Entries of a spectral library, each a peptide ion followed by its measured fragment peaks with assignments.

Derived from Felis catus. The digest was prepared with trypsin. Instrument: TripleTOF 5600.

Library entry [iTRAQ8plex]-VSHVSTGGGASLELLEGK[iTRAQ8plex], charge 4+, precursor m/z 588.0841
110.072 15 imm. H
141.095 10
143.107 16
145.104 11
173.128 11
201.184 35
203.185 21
205.189 24
219.195 28
221.197 14
223.203 14
243.135 15 int LE
305.213 17 intact tag
404.277 34 b1
451.319 39 y1
473.303 14 b2-H2O
491.309 23 b2
508.338 63 y2
508.357 12
550.383 14
565.319 9
600.371 9 a3
628.366 49
628.369 20 b3
629.355 9
637.383 39 y3
727.428 28
727.443 13 b4
727.447 23
814.471 13 b5
897.509 12 b6-H2O
1029.568 19 b8
1086.583 61 b9
1130.609 11
1130.619 15
1157.614 41 b10
1226.642 100 b11-H2O
1244.630 21
1244.664 23 b11
1540.794 9
Conf.: near certain, 99%